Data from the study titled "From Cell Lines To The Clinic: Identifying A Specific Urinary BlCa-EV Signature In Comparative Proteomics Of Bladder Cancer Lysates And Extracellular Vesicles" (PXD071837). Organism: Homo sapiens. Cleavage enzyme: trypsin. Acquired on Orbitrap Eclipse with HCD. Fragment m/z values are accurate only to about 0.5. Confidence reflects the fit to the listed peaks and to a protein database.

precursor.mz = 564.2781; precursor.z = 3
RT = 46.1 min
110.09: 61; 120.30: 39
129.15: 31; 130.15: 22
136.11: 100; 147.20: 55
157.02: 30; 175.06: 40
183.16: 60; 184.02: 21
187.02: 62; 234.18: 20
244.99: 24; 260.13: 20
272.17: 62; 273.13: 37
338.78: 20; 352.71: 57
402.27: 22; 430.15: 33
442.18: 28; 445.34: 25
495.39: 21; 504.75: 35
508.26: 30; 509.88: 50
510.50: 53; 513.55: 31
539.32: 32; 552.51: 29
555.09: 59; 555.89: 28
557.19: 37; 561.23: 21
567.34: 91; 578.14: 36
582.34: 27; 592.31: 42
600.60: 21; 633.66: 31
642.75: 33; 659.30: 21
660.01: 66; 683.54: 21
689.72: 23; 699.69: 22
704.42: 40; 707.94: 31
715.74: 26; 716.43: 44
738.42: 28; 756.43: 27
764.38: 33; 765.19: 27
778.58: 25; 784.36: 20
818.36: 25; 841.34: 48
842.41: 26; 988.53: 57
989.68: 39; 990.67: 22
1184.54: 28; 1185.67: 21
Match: YPLSENHNNNTFLK
Estimated probability: 99%
Chemical formula: C75H111N21O24
Theoretical neutral mass: 1689.8111 Da
Precursor error: +0.8 ppm
Explained intensity: 25%
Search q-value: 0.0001
Protein match: Uncharacterized protein KIAA1671 (KIAA1671, Q9BY89)
Species: Homo sapiens
Residues whose order the peaks leave open: P2-L3, S4-N6
What each peak is: 110.09 is immonium H | 120.30 is immonium F | 129.15 is y1-H2O | 136.11 is immonium Y | 147.20 is y1 | 260.13 is y2 | 508.26 is y4 | 592.31 is b10++ | 642.75 is b11++ | 659.30 is y11++ | 704.42 is b6 | 764.38 is y13++ | 841.34 is b7 | 842.41 is b7 M+1